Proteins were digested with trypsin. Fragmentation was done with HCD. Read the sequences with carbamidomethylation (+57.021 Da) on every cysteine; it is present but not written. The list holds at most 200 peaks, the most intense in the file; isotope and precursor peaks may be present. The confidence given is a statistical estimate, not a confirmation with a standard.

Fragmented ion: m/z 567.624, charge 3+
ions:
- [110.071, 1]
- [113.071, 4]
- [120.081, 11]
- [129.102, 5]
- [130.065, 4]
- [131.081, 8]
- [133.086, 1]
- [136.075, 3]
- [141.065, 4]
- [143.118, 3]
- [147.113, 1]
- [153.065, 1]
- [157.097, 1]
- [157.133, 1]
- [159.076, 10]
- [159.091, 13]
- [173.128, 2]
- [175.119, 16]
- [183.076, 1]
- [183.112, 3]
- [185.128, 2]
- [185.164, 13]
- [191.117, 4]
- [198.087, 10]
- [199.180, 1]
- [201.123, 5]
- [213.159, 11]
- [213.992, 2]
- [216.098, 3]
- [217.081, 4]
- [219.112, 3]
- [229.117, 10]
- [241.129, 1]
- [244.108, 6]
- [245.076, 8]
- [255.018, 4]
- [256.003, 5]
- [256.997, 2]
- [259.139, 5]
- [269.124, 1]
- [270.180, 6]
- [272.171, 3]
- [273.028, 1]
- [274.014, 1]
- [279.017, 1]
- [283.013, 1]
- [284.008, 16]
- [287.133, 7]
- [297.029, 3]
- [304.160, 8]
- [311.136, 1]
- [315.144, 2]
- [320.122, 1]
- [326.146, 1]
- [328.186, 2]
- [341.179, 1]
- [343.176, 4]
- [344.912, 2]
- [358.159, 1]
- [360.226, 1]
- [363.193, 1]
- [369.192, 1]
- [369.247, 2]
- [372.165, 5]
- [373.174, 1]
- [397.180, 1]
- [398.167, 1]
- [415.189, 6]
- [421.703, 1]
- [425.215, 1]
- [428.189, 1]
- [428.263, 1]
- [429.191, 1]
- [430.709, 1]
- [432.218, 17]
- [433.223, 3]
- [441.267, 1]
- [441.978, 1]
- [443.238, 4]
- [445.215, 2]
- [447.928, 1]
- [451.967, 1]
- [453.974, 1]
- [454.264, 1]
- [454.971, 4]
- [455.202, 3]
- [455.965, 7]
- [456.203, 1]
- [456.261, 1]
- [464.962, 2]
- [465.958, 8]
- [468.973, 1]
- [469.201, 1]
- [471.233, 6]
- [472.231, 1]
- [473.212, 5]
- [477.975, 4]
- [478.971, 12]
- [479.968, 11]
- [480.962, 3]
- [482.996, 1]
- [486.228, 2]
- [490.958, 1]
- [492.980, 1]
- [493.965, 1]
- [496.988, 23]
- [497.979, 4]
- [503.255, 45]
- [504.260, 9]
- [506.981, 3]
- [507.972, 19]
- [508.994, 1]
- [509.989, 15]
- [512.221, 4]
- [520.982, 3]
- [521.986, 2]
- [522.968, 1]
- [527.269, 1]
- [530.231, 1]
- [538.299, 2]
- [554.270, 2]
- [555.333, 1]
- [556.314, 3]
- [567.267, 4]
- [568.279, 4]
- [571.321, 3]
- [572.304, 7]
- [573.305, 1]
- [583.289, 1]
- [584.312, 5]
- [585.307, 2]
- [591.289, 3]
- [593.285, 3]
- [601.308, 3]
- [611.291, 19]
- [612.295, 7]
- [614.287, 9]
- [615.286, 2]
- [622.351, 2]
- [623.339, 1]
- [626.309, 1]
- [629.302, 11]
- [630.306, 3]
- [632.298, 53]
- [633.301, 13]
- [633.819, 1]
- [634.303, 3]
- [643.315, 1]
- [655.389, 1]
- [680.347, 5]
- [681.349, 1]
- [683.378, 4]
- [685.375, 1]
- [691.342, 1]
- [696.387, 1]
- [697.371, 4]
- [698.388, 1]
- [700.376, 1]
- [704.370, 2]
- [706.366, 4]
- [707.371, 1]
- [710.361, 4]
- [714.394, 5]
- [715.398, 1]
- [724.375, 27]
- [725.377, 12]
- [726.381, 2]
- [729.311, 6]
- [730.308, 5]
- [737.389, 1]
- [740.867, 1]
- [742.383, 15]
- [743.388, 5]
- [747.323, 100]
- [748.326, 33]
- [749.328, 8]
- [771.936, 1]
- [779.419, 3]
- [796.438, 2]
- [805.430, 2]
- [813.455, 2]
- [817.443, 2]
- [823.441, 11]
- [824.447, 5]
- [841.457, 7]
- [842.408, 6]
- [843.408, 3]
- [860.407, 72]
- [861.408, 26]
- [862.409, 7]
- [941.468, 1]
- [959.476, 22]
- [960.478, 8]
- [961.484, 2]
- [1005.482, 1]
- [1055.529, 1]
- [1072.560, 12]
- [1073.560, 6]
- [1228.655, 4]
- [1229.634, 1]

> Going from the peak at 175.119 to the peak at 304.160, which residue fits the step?
They sit 129.041 apart, and that matches glutamate (E) (residue mass 129.043).

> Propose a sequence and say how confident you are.
GTGAWGVLVLDEAQER
Est. probability: 0.99

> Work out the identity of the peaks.
747.323,y6
860.407,y7
632.298,y5
503.255,y4
748.326,y6 iso1
724.375,b8-H2O
861.408,y7 iso1
959.476,y8
611.291,b7-H2O
432.218,y3
175.119,y1
742.383,b8
185.164,VL-CO internal
159.091,immonium W
633.301,y5 iso1
1072.560,y9
725.377,b8-H2O iso1
823.441,b9-H2O
213.159,VL internal
629.302,b7
159.076,b2
198.087,b3-H2O
229.117,LD internal
504.260,y4 iso1
614.287,y5-H2O
960.478,y8 iso1
245.076,DE internal
749.328,y6 iso2
304.160,y2
131.081,a2
841.457,b9
287.133,b4
862.409,y7 iso2
612.295,b7-H2O iso1
270.180,GVL internal
729.311,y6-H2O
1073.560,y9 iso1
471.233,y8-H2O^2+
244.108,WG internal
415.189,y3-NH3
743.388,b8 iso1
372.165,GAWG internal
824.447,b9-H2O iso1
201.123,LD-CO internal
259.139,a4
129.102,GV-CO internal
714.394,a8
730.308,y6-H2O iso1
473.212,b5
217.081,DE-CO internal
343.176,WGV internal
1228.655,y11
141.065,b2-H2O
512.221,b6-H2O
601.308,a7
455.202,b5-H2O
634.303,y5 iso2
630.306,b7 iso1
433.223,y3 iso1
216.098,b3
328.186,VLD internal
369.247,GVLV internal
445.215,a5
961.484,y8 iso2
486.228,y4-NH3
726.381,b8-H2O iso2
615.286,y5-H2O iso1
315.144,GAW internal
813.455,a9
269.124,b4-H2O
456.261,WGVL internal
358.159,LDE internal
430.709,y7^2+
530.231,b6
157.097,GV internal
456.203,b5-H2O iso1
941.468,y8-H2O
1055.529,y9-NH3
715.398,a8 iso1
441.267,LVLD internal
421.703,y7-H2O^2+

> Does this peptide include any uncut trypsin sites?
None present.